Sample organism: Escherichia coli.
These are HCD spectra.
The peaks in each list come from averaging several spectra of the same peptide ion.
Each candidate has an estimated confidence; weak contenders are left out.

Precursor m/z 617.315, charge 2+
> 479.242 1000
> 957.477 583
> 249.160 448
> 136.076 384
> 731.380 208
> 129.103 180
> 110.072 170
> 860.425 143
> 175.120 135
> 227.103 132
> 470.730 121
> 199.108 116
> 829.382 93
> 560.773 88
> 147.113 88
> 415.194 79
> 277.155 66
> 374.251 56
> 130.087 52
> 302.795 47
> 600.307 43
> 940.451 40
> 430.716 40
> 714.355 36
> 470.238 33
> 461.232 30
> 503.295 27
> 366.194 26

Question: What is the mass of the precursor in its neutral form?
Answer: 1232.615 Da, which is the difference m/z − 1.00728 multiplied by 2.

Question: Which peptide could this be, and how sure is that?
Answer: LYPENNEARK (high)

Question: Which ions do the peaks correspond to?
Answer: 147.11 -> y1; 374.25 -> y3; 503.30 -> y4; 731.38 -> y6; 366.19 -> y6²⁺; 860.43 -> y7; 430.72 -> y7²⁺; 957.48 -> y8; 479.24 -> y8²⁺; 560.77 -> y9²⁺; 277.16 -> b2; 129.10 -> y1-H2O; 130.09 -> y1-NH3; 600.31 -> y5-NH3; 714.36 -> y6-NH3; 940.45 -> y8-NH3; 470.24 -> y8-H2O²⁺; 470.73 -> y8-NH3²⁺; 249.16 -> a2; 199.11 -> int(PE-CO); 227.10 -> int(PE); 136.08 -> imm. Y

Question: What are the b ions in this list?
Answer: b2.

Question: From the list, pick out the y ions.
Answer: y1, y3, y4, y6, y7, y8 and y9.

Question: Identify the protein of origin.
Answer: PTS system mannose-specific EIID component (manZ, P69805), residues 53 to 62.

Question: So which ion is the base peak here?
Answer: The peak at m/z 479.242 comes from y8²⁺, that is, the last 8 residues (PENNEARK), charge 2+.